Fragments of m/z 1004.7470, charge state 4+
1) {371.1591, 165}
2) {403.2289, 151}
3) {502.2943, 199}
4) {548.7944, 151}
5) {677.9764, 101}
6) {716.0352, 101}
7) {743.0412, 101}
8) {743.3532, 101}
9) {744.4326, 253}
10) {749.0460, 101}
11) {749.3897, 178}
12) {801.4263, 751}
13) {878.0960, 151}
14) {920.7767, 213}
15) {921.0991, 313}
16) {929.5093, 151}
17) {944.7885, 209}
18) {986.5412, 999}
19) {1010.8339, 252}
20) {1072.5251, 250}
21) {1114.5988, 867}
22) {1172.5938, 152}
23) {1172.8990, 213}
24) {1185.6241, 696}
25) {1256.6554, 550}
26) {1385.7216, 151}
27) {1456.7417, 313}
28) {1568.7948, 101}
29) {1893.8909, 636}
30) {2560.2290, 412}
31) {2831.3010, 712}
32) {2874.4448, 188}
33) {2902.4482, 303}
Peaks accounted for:
403.2289  y3+ +VER
502.2943  y4+ +V
744.4326  y6+ +LE
929.5093  y8+ +QG
986.5412  y9+ +G
1114.5988  y10+ +Q
1185.6241  y11+ +A
1256.6554  y12+ +A
1385.7216  y13+ +E
1456.7417  y14+ +A
1893.8909  b15+
1072.5251  b17++ +HL
749.0460  b18+++ +T
2560.2290  b20+ +WE
920.7767  b22+++ +AE
2831.3010  b23+ +A
1010.8339  b25+++ +AQ
548.7944  y10-H2O++
Top hit: RC(cam)EQVQPGYFRPFLDHLTWEAEAAQGQGLEVVER
Estimated confidence: 90%
PTMs: carbamidomethylation on C2
Monoisotopic mass: 4014.9435 Da
Protein's organism: Mus musculus
Order not shown by the fragments: R1-D15, H16-L17, W19-E20, Q27-G28, L29-E30, V32-R34

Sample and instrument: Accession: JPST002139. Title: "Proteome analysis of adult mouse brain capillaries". The origin of the sample is Mus musculus. The study sets up a method to isolate brain capillaries from a single mouse brain for proteomic analysis of the blood-brain barrier. This deposit holds the adult mouse data: brain capillary fractions and whole brain lysates, later compared with neonatal capillary fractions. Recorded for this sample: time: adult. Digest: trypsin. Spectra from TripleTOF 5600.